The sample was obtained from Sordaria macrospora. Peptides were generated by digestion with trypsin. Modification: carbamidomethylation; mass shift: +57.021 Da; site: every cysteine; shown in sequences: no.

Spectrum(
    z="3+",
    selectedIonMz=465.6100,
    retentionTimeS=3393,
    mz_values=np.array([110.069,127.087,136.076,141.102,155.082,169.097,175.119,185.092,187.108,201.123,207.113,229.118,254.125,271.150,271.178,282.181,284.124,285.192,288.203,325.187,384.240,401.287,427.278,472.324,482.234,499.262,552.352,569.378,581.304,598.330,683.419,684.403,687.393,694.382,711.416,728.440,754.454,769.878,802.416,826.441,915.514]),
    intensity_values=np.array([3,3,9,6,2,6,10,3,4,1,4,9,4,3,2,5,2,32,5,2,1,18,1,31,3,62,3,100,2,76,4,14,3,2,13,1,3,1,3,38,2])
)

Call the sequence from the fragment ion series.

The precursor sits at m/z 465.6100 with charge 3+, so the neutral mass is 1393.808 Da.

y ions read from the C-terminal end; the starting point is water plus a proton (19.018):
y1 175.119: +156.101 = R
y2 288.203: +113.084 = L/I
y3 401.287: +113.084 = L/I
y4 472.324: +71.037 = A
y5 569.378: +97.054 = P
y6 684.403: +115.025 = D
Beyond the last y ion, up to the whole peptide (MH+): 710.41 = a gap, not read here

In the b series, reading runs from the N-terminus and begins at a proton (1.007):
b2 271.150: +270.143 = a gap consistent with N + R
b3 384.240: +113.090 = L/I
b4 499.262: +115.022 = D
b5 598.330: +99.068 = V
b6 711.416: +113.086 = L/I
b7 826.441: +115.025 = D

These steps get as far as (270.143 Da)LDVLDPALLR, leaving the gaps open. Read L as L or I.

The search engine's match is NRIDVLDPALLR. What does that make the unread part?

NR weighs 270.144, for the gap of 270.143.
Its calculated mass is 1393.804 Da, and the precursor gives 1393.808.

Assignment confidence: almost certain, 99%
Ion assignments: 175.119 = y1 | 288.203 = y2 | 401.287 = y3 | 472.324 = y4 | 569.378 = y5 | 285.192 = y5++ | 684.403 = y6 | 271.150 = b2 | 384.240 = b3 | 499.262 = b4 | 598.330 = b5 | 711.416 = b6 | 826.441 = b7 | 271.178 = y2-NH3 | 552.352 = y5-NH3 | 254.125 = b2-NH3 | 482.234 = b4-NH3 | 581.304 = b5-NH3 | 694.382 = b6-NH3 | 683.419 = a6 | 141.102 = internal PA-CO | 169.097 = internal PA | 201.123 = internal ID-CO | 229.118 = internal ID | 282.181 = internal PAL | 284.124 = internal DPA